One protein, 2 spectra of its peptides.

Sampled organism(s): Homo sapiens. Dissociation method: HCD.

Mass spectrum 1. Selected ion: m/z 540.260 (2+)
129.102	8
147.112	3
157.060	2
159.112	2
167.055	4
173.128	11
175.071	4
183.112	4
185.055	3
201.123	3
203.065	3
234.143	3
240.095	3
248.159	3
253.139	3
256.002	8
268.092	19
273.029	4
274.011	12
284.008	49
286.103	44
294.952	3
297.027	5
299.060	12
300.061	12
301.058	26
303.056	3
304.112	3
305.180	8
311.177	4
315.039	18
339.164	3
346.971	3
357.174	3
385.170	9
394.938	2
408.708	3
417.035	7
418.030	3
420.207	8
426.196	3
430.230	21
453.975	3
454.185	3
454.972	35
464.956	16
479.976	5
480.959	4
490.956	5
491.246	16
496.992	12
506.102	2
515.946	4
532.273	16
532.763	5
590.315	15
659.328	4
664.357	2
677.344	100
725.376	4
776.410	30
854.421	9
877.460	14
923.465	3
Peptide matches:
#1 DSTVSVADASK, 90%
Peak identities: 147.112: y1; 234.143: y2; 305.180: y3; 420.207: y4; 491.246: y5; 590.315: y6; 677.344: y7; 776.410: y8; 877.460: y9; 203.065: b2; 304.112: b3; 129.102: y1-H2O; 659.328: y7-H2O; 430.230: y9-H2O++; 185.055: b2-H2O; 286.103: b3-H2O; 385.170: b4-H2O; 175.071: a2; 173.128: int(TV-CO); 183.112: int(TV-H2O); 201.123: int(TV); 357.174: int(VADA)

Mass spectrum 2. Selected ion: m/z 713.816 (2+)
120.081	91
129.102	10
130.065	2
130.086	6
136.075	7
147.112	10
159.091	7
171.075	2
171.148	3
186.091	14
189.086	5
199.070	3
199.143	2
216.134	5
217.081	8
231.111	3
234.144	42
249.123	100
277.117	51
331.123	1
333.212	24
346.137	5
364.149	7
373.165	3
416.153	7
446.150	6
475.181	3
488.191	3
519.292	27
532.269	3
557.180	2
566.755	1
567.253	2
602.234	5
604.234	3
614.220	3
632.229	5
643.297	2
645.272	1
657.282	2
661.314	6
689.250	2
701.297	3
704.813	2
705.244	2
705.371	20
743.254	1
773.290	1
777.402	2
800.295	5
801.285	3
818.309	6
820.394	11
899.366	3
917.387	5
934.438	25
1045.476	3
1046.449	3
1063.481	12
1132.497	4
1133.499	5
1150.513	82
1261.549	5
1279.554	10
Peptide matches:
#1 FESENDWWVSK, 99%
Peak identities: 147.112: y1; 234.144: y2; 333.212: y3; 519.292: y4; 705.371: y5; 820.394: y6; 934.438: y7; 1063.481: y8; 1150.513: y9; 1279.554: y10; 277.117: b2; 364.149: b3; 129.102: y1-H2O; 130.086: y1-NH3; 216.134: y2-H2O; 1045.476: y8-H2O; 1046.449: y8-NH3; 1132.497: y9-H2O; 566.755: y9-H2O++; 567.253: y9-NH3++; 1261.549: y10-H2O; 346.137: b3-H2O; 475.181: b4-H2O; 249.123: a2; 704.813: parent-H2O++; 189.086: int(ES-CO); 199.070: int(ES-H2O); 217.081: int(ES); 331.123: int(SEN); 373.165: int(WW); 416.153: int(NDW); 446.150: int(SEND); 488.191: int(DWW); 602.234: int(NDWW); 120.081: imm F; 159.091: imm W; 1133.499: y9-H2O iso1

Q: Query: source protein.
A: Actin-related protein 2/3 complex subunit 1A (ARPC1A, Q92747).

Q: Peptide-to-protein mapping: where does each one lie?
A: FESENDWWVSK (125-135), DSTVSVADASK (225-235).

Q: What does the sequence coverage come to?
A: Sequence coverage is 6% (22 of 370 residues).